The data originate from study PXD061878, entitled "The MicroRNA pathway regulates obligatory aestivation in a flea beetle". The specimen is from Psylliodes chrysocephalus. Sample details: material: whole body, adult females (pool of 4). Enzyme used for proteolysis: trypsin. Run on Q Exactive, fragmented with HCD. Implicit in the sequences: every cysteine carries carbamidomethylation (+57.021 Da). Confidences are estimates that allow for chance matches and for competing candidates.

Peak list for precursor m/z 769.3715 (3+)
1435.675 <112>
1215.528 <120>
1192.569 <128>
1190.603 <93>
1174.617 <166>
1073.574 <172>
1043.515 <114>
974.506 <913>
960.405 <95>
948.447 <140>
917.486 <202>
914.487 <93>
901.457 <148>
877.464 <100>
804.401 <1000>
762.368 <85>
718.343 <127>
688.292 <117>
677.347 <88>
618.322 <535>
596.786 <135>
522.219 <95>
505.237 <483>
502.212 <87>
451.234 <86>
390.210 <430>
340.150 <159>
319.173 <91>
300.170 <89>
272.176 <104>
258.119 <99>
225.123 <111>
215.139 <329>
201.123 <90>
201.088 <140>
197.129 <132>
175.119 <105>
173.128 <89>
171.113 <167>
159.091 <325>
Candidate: VASEDWGSQTATVGIWIDAGSR
P(correct): 99%
Modifications: none
Formula: C100H152N28O35
Monoisotopic mass: 2305.0975 Da
Error: -2.1 ppm
Bond coverage: 14 of 21
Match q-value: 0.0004
Protein's organism: Psylliodes chrysocephalus
Order not fixed by the main ion series: V1-A2, S3-D5, G7-Q9, T10-A11, G20-S21
Interpreted peaks: {"y7+": 804.401, "y9+": 974.506, "y6+": 618.322, "y5+": 505.237, "y4+": 390.210, "imm W": 159.091, "y8+": 917.486, "y10+": 1073.574, "b2+": 171.113, "y11+": 1174.617, "b12-H2O+": 1215.528, "b6+": 688.292, "y1+": 175.119, "internal-IW-CO": 272.176, "b9+": 960.405, "y3+": 319.173, "internal-TV": 201.123, "internal-IW": 300.170, "internal-TV-CO": 173.128, "b5+": 502.212}